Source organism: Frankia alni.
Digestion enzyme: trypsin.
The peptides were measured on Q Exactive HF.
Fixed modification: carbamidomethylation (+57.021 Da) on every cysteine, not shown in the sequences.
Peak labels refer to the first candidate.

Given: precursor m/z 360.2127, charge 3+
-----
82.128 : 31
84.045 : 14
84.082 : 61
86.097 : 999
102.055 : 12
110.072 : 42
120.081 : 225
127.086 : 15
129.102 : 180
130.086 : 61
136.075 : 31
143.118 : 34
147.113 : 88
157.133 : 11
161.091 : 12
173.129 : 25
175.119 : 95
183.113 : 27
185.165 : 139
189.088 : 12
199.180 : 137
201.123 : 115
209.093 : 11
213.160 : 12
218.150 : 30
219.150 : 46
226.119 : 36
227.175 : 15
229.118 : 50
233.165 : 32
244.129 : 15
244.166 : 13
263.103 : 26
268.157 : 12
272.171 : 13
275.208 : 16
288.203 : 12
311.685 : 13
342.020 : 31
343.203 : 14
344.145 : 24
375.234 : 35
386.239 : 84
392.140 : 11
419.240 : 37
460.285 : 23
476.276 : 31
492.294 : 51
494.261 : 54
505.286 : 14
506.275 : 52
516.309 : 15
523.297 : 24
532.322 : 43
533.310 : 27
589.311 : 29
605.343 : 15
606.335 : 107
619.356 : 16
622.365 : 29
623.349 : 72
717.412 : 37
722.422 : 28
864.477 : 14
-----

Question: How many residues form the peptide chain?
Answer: 9 residues long.

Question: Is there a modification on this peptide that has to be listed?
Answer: None.

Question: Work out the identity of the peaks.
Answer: 175.119 is y1; 288.203 is y2; 375.234 is y3; 623.349 is y5; 722.422 is y6; 229.118 is b2; 605.343 is y5-18; 201.123 is a2; 161.091 is int(TS-28); 189.088 is int(TS); 244.129 is int(DK); 84.082 is immonium K-17; 86.097 is immonium L/I; 120.081 is immonium F

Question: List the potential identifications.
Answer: LDKVFTSLR (confident)

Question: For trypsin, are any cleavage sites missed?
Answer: Cleavage was missed after K3, for a total of 1.

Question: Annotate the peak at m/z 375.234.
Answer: What appears at m/z 375.234 is y3, namely the last 3 residues (SLR), charge 1+.

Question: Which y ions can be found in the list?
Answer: y1, y2, y3, y5 and y6.